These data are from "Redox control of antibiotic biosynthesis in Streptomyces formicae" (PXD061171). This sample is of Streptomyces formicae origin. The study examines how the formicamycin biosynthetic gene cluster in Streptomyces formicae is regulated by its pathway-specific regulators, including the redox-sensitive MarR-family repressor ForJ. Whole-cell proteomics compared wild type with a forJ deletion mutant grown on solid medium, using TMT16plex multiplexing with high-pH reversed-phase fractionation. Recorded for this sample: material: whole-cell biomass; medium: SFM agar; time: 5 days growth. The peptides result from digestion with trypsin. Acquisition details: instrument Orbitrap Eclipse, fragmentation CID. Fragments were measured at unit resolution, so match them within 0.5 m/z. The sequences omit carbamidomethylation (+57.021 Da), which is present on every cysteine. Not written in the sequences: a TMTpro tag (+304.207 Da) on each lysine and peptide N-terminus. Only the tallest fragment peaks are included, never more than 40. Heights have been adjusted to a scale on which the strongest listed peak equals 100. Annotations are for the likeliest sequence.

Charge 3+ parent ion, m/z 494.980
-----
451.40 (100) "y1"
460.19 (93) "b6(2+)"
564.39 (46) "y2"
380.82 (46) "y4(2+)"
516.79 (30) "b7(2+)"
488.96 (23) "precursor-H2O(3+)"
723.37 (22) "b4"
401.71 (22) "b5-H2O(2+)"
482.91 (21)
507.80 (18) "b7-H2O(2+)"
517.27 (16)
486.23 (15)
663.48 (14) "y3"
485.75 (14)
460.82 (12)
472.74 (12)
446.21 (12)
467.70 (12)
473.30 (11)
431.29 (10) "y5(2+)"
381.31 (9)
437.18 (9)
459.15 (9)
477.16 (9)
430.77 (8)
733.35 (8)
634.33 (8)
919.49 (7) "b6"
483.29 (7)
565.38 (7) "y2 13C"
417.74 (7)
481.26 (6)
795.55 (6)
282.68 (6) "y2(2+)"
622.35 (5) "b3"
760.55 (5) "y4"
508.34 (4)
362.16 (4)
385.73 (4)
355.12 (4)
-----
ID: GLM(+15.99)TPVIK
Estimated confidence: 99%
Mods: oxidation on M3
Backbone bonds with an ion: 5 of 7
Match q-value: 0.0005
Measured neutral mass: 1481.918 Da